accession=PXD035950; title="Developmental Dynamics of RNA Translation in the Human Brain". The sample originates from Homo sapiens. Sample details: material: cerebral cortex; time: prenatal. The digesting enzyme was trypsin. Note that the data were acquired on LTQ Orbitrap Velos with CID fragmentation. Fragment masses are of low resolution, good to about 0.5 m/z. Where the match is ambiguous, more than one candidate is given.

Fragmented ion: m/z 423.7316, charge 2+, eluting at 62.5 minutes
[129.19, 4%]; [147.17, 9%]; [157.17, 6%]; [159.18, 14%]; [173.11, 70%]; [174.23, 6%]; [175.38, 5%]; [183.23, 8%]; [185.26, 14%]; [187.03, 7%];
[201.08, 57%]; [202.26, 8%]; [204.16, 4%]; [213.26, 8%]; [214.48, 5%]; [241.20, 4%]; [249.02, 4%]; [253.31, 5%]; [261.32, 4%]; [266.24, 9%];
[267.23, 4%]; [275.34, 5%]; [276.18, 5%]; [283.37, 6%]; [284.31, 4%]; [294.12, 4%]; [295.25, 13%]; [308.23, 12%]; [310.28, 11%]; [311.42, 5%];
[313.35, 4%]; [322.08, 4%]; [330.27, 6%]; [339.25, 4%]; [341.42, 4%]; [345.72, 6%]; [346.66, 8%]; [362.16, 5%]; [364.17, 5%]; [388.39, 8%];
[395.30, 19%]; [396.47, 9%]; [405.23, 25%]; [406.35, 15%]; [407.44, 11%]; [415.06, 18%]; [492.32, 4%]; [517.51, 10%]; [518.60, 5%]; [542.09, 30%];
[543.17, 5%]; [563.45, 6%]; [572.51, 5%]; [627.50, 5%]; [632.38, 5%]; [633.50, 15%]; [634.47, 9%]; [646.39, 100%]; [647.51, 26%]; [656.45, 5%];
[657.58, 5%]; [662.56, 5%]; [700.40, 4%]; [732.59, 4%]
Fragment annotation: 147.17 = y1, 275.34 = y2, 388.39 = y3, 517.51 = y4, 646.39 = y5, 201.08 = b2, 330.27 = b3, 700.40 = b6, 129.19 = y1-H2O, 173.11 = a2, 415.06 = parent-H2O^2, 647.51 = y5 13C
Peptide: AEEELKK
Est. probability: 0.90
Alternatives: SIEQLEK, 0.05
More than one peptide fits the precursor and some of the fragments.
Formula: C36H63N9O14 | Monoisotopic mass: 845.4494 Da | Bonds covered: 5 of 6 | Source protein: Phospholipase D1 (PLD1, Q13393) | Position in protein: 1033-1039 | Taxon: Homo sapiens | Measured neutral mass: 845.449 Da | Order taken from the database: A1-E2